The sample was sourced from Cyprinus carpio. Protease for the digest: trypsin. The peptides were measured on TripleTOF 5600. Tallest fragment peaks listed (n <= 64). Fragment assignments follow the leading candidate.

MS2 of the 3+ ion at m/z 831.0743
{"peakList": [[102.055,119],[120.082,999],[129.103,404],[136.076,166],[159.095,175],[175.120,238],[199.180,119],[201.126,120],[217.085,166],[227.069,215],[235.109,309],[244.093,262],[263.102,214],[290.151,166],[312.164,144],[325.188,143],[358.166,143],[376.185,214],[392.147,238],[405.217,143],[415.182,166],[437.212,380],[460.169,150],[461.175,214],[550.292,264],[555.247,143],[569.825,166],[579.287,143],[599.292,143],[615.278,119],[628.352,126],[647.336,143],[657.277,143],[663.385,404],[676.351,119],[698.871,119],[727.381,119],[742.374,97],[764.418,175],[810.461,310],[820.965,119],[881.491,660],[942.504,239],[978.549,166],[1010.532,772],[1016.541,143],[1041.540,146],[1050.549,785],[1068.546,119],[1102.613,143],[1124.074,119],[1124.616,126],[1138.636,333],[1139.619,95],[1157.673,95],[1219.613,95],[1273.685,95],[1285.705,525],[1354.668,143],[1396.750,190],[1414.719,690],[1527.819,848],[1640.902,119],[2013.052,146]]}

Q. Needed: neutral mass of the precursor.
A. 2490.201 Da, the result of (m/z minus 1.00728) times 3.

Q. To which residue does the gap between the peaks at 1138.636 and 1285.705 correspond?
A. A gap of 147.069 fits phenylalanine (F), residue mass 147.068.

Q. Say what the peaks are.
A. 102.055: a1 | 120.082: immonium F | 175.120: y1 | 217.085: a2 | 227.069: b2-H2O | 235.109: FS internal | 244.093: DQ internal | 263.102: DF internal | 290.151: y2 | 392.147: b3 | 405.217: EFK internal | 437.212: y3 | 460.169: SEDQ internal | 461.175: b4-H2O | 550.292: y4 | 569.825: y9²⁺ | 663.385: y5 | 698.871: y11-H2O²⁺ | 764.418: y12²⁺ | 810.461: y6 | 820.965: y13²⁺ | 881.491: y7 | 942.504: y15²⁺ | 1010.532: y8 | 1041.540: y17-H2O²⁺ | 1050.549: y17²⁺ | 1124.074: y18²⁺ | 1138.636: y9 | 1285.705: y10 | 1396.750: y11-H2O | 1414.719: y11 | 1527.819: y12 | 1640.902: y13 | 2013.052: y16

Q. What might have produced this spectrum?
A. (ac)-SDFSEDQILEFKEAFLLFDR (very high, 99%)

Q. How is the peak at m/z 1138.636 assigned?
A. Ion: y9. m/z: 1138.636. Corresponds to the last 9 residues (KEAFLLFDR), charge 1+.

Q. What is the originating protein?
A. Myosin light polypeptide 6 (A0A8C2E6K4), residues 8 to 27; number of other genes with the same peptide: 1.